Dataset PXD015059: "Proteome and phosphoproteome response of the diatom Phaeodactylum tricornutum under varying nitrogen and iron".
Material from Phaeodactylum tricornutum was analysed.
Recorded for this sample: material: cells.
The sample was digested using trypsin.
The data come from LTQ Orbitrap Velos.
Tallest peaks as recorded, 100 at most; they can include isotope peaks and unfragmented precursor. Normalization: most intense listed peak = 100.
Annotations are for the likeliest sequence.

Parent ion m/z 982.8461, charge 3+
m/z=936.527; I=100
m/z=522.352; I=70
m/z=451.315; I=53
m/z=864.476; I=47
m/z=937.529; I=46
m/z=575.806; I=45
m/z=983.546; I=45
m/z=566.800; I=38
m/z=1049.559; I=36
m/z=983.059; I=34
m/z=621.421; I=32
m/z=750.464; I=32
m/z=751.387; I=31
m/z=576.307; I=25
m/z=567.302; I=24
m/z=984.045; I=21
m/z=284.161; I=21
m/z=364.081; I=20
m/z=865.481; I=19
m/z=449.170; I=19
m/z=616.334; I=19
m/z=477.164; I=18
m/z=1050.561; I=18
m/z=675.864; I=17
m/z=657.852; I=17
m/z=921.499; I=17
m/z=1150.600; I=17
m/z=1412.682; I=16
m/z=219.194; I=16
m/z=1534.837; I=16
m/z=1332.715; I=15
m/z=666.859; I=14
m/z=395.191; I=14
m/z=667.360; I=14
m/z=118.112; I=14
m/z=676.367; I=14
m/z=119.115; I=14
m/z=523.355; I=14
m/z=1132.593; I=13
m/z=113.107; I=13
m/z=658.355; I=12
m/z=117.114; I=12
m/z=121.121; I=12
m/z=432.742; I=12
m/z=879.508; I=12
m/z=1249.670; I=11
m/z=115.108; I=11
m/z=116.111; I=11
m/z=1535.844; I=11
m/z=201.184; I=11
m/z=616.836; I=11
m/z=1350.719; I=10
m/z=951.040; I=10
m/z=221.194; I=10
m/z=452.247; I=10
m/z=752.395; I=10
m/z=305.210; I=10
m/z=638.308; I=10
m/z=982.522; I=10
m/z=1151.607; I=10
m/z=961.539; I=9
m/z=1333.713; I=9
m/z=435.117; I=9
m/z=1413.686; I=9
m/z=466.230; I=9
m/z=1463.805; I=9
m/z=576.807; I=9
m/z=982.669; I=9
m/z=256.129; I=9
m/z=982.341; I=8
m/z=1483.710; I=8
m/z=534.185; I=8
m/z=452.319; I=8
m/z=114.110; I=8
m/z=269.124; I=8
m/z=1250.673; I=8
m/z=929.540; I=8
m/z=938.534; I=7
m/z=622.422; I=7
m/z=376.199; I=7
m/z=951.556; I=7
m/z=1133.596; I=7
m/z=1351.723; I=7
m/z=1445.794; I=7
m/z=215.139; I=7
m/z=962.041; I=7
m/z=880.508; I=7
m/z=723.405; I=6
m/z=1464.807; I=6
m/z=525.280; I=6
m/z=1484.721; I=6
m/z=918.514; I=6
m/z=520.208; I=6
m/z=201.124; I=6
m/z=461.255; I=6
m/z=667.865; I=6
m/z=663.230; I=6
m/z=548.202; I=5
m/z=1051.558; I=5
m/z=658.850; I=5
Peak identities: 113.107 -> reporter ion; 114.110 -> reporter ion; 115.108 -> reporter ion; 116.111 -> reporter ion; 117.114 -> reporter ion; 118.112 -> reporter ion; 119.115 -> reporter ion; 121.121 -> reporter ion; 201.124 -> internal TV; 215.139 -> internal TL; 305.210 -> tag ion; 364.081 -> internal PDC[Trioxidation]; 435.117 -> internal APDC[Trioxidation]; 451.315 -> y1; 452.247 -> b1; 452.319 -> y1 13C; 477.164 -> internal PDC[Trioxidation]I; 522.352 -> y2; 523.355 -> y2 13C; 534.185 -> internal PDC[Trioxidation]IG; 621.421 -> y3; 622.422 -> y3 13C; 638.308 -> b3; 663.230 -> internal PDC[Trioxidation]IGE; 750.464 -> y4; 751.387 -> b4; 752.395 -> b4 13C; 864.476 -> b5; 865.481 -> b5 13C; 879.508 -> y5; 880.508 -> y5 13C; 918.514 -> y6-H2O; 921.499 -> b6; 936.527 -> y6; 937.529 -> y6 13C; 938.534 -> y6 13C2; 1049.559 -> b7; 1050.561 -> b7 13C; 1051.558 -> b7 13C2; 1132.593 -> b8-H2O; 1133.596 -> b8-H2O 13C; 1150.600 -> b8; 1151.607 -> b8 13C; 1249.670 -> b9; 1250.673 -> b9 13C; 1332.715 -> b10-H2O; 1333.713 -> b10-H2O 13C; 1350.719 -> b10; 1351.723 -> b10 13C; 1412.682 -> y10; 1413.686 -> y10 13C; 1445.794 -> b11-H2O; 1463.805 -> b11; 1464.807 -> b11 13C; 1483.710 -> y11; 1484.721 -> y11 13C; 1534.837 -> b12; 1535.844 -> b12 13C
Interpretation: [iTRAQ8plex]-M[Oxidation]GELLGQTVTLAPDC[Trioxidation]IGEEVAK[iTRAQ8plex] [0.85]
Modifications: an iTRAQ 8-plex tag on the N-terminus, oxidation on M1, trioxidation on C15 and an iTRAQ 8-plex tag on K22; Elemental formula: C111[13C]14H212N30[15N]2O44S2; Theoretical neutral mass: 2945.5187 Da; Explained intensity: 62%; Taxon: Phaeodactylum tricornutum; Order taken from the database: G2-E3, P13-I16